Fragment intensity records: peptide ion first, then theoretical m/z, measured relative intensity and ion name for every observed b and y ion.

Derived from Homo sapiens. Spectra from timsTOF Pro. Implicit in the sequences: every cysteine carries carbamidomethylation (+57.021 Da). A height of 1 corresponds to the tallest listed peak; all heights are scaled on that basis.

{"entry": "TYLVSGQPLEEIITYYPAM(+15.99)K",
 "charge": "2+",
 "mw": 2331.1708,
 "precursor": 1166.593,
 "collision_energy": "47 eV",
 "peakList": [[462.238,0.67,"y4"],[477.271,1.00,"b4"],[564.303,0.49,"b5"],[621.324,0.58,"b6"],[625.301,0.87,"y5"],[749.383,0.71,"b7"],[788.365,0.72,"y6"],[889.412,0.90,"y7"],[1002.496,0.71,"y8"],[1115.581,0.56,"y9"],[1583.803,0.18,"y13"]]}

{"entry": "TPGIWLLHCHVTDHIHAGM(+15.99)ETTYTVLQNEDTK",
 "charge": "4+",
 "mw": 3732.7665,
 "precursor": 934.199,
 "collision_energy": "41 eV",
 "peakList": [[473.746,1.00,"y8++"],[539.779,0.69,"b9++"],[555.293,0.46,"b5"],[605.801,0.63,"y10++"],[606.273,0.60,"y5"],[734.332,0.73,"y6"],[847.416,0.21,"y7"],[946.484,0.82,"y8"],[1047.532,0.79,"y9"],[1210.555,0.09,"y21++"],[1210.595,0.60,"y10"],[1262.597,0.81,"b22++"],[1344.128,0.71,"b23++"]]}

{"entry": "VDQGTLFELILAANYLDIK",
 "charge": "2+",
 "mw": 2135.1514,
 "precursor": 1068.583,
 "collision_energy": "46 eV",
 "peakList": [[215.103,0.54,"b2"],[375.224,1.00,"y3"],[400.183,0.54,"b4"],[488.308,0.37,"y4"],[501.230,0.63,"b5"],[614.314,0.56,"b6"],[651.371,0.43,"y5"],[761.383,0.53,"b7"],[765.414,0.83,"y6"],[836.451,0.93,"y7"],[890.425,0.81,"b8"],[907.488,0.92,"y8"],[1003.509,0.58,"b9"],[1020.572,0.92,"y9"],[1116.594,0.15,"b10"],[1133.656,0.23,"y10"],[1229.678,0.85,"b11"],[1246.741,0.34,"y11"],[1300.715,0.12,"b12"],[1371.752,0.32,"b13"],[1375.783,0.43,"y12"],[1522.852,0.54,"y13"]]}

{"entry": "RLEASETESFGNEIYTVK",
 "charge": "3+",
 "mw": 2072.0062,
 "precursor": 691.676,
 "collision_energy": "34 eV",
 "peakList": [[399.235,0.57,"b3"],[510.292,0.60,"y4"],[579.295,0.54,"y10++"],[623.376,0.07,"y5"],[686.347,0.63,"b6"],[725.826,1.00,"b13++"],[752.419,0.40,"y6"],[787.394,0.71,"b7"],[866.462,0.47,"y7"],[914.423,0.52,"b16++"],[916.437,1.00,"b8"],[923.483,0.66,"y8"],[1003.469,0.15,"b9"],[1070.552,0.57,"y9"],[1150.537,0.75,"b10"]]}

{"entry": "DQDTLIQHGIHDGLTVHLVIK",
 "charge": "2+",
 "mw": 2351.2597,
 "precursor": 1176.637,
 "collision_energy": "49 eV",
 "peakList": [[472.349,0.71,"y4"],[609.408,0.84,"y5"],[708.477,0.97,"y6"],[814.394,1.00,"b7"],[951.453,0.80,"b8"],[979.630,0.75,"y9"],[1121.559,0.29,"b10"]]}

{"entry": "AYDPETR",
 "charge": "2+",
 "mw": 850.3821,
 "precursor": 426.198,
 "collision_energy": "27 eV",
 "peakList": [[276.167,0.45,"y2"],[405.209,0.11,"y3"],[502.262,1.00,"y4"],[617.289,0.12,"y5"],[677.278,0.28,"b6"],[780.352,0.25,"y6"]]}

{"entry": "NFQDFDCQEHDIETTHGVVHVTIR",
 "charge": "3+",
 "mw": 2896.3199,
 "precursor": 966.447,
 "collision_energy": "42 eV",
 "peakList": [[505.204,0.77,"b4"],[509.301,0.72,"y9++"],[625.378,1.00,"y5"],[724.446,0.53,"y6"],[731.412,0.71,"y13++"],[767.299,0.63,"b6"],[788.926,0.72,"y14++"],[823.515,0.74,"y7"],[857.455,0.77,"y15++"],[880.536,0.33,"y8"],[921.977,0.77,"y16++"],[927.330,0.97,"b7"],[986.006,0.55,"y17++"],[1017.595,0.41,"y9"],[1123.535,0.64,"y19++"],[1184.431,0.43,"b9"],[1197.069,0.53,"y20++"],[1219.691,0.38,"y11"],[1254.582,0.85,"y21++"]]}

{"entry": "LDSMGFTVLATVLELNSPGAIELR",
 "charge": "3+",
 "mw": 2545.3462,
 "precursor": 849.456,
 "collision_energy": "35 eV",
 "peakList": [[316.150,0.55,"b3"],[447.191,0.06,"b4"],[530.330,0.48,"y4"],[599.825,0.68,"y11++"],[601.367,0.42,"y5"],[651.281,0.67,"b6"],[656.367,0.61,"y12++"],[658.388,0.44,"y6"],[755.441,0.82,"y7"],[756.425,0.39,"y14++"],[842.473,0.20,"y8"],[848.486,0.37,"y16++"],[851.397,0.38,"b8"],[948.544,0.48,"y18++"],[956.516,0.83,"y9"],[964.481,1.00,"b9"],[1035.518,0.42,"b10"],[1069.600,0.37,"y10"],[1136.566,0.23,"b11"],[1198.643,0.06,"y11"],[1235.634,0.56,"b12"],[1311.727,0.40,"y12"],[1348.718,0.58,"b13"]]}

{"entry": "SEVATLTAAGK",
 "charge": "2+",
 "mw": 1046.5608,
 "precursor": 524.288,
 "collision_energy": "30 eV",
 "peakList": [[204.134,0.04,"y2"],[217.082,0.13,"b2"],[275.171,0.11,"y3"],[316.150,0.13,"b3"],[346.208,0.18,"y4"],[387.187,0.07,"b4"],[447.256,0.23,"y5"],[488.235,0.02,"b5"],[560.340,0.34,"y6"],[601.319,0.02,"b6"],[661.388,0.60,"y7"],[702.367,0.03,"b7"],[732.425,1.00,"y8"],[773.404,0.03,"b8"],[831.493,0.49,"y9"],[960.536,0.03,"y10"]]}

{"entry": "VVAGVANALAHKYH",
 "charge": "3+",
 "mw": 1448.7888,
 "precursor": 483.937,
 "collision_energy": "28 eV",
 "peakList": [[319.140,0.29,"y2"],[327.203,0.38,"b4"],[420.230,0.52,"y7++"],[447.235,0.63,"y3"],[477.251,0.38,"y8++"],[512.770,0.70,"y9++"],[562.304,0.39,"y10++"],[584.294,0.97,"y4"],[590.815,0.16,"y11++"],[626.333,1.00,"y12++"],[655.331,0.71,"y5"],[768.415,0.37,"y6"],[839.452,0.35,"y7"],[953.495,0.34,"y8"],[1024.532,0.36,"y9"],[1180.622,0.17,"y11"],[1251.659,0.25,"y12"]]}

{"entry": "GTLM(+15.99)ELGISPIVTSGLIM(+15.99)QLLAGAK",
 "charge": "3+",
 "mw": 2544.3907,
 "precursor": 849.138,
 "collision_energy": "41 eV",
 "peakList": [[275.171,0.53,"y3"],[346.208,0.42,"y4"],[419.196,0.23,"b4"],[459.293,0.44,"y5"],[548.238,0.51,"b5"],[572.377,0.06,"y6"],[609.350,0.42,"y12++"],[661.323,0.35,"b6"],[700.435,0.35,"y7"],[718.344,0.66,"b7"],[831.428,0.46,"b8"],[847.471,0.46,"y8"],[918.460,0.47,"b9"],[960.555,0.72,"y9"],[1015.513,0.08,"b10"],[1073.639,1.00,"y10"],[1128.597,0.59,"b11"],[1130.660,0.81,"y11"],[1217.692,0.54,"y12"],[1530.892,0.06,"y15"]]}

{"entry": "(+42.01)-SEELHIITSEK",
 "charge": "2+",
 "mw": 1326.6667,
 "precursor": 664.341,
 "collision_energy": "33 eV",
 "peakList": [[259.092,0.76,"b2"],[388.135,0.35,"b3"],[501.219,0.52,"b4"],[827.462,0.46,"y7"],[940.546,1.00,"y8"],[1052.526,0.27,"b9"],[1069.589,0.16,"y9"],[1198.631,0.35,"y10"]]}